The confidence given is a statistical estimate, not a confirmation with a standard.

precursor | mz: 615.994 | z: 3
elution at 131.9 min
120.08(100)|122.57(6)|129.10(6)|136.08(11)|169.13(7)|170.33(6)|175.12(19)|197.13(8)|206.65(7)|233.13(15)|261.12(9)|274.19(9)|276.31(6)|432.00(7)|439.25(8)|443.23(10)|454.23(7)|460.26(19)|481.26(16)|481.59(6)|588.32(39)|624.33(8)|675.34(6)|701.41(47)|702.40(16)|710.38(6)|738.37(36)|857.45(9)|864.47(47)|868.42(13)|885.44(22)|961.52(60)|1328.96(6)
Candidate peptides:
* LPVEQGNFPYLQWVR (very high, 99%)
Modified residues: none
Formula: C88H128N22O22
Monoisotopic mass: 1844.9574 Da
Explained intensity: 85%
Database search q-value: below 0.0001
Species: Homo sapiens
Observed mass: 1844.960 Da
Specificity: one end was not made by the enzyme
Residues the ladder does not order: L1-E4, Q5-G6
Peak assignments: 120.08 imm. F; 961.52 y7; 864.47 y6; 701.41 y5; 588.32 y4; 738.37 b7; 885.44 b8; 460.26 y3; 175.12 y1; 481.26 y7(2+); 233.13 int PY-28; 868.42 b8-17; 136.08 imm. Y; 261.12 int PY; 274.19 y2; 624.33 b6; 439.25 b4; 197.13 int PV; 169.13 int PV-28; 454.23 int PVEQ; 710.38 a7

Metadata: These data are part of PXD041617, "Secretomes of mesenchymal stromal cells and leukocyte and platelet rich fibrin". Species of origin: Homo sapiens. Conditions of this sample: material: L-PRF conditioned medium; extract: conditioned medium, 3 kDa ultrafiltration. Protease for the digest: trypsin. Instrument: LTQ Orbitrap Elite (fragmentation by HCD).